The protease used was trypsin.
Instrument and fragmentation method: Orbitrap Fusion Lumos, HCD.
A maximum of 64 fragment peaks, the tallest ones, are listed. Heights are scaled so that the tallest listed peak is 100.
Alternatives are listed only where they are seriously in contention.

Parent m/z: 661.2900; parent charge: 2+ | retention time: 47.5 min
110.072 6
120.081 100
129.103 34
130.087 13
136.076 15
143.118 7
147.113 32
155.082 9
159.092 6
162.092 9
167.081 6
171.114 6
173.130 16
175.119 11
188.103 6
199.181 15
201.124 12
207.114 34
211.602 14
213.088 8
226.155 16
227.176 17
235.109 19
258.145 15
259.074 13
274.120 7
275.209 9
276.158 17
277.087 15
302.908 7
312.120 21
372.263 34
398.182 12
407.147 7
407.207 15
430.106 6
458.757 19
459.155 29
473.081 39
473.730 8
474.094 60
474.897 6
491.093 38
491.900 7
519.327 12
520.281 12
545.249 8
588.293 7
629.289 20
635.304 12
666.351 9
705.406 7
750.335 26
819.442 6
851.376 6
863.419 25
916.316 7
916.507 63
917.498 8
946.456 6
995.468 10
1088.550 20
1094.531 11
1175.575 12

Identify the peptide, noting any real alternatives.
[-17.0265]-QAEM[+15.9949]LDDLMEK
How sure: 99%

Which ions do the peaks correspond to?
y1 147.113
y2 276.158
y4 520.281
y5 635.304
y6 750.335
y7 863.419
b3 312.120
b4 459.155
y1-H2O 129.103
y1-NH3 130.087
y2-H2O 258.145
y8-CH4SO 946.456
b8-CH4SO 851.376
a2 155.082
precursor-CH4SO^2+ 629.289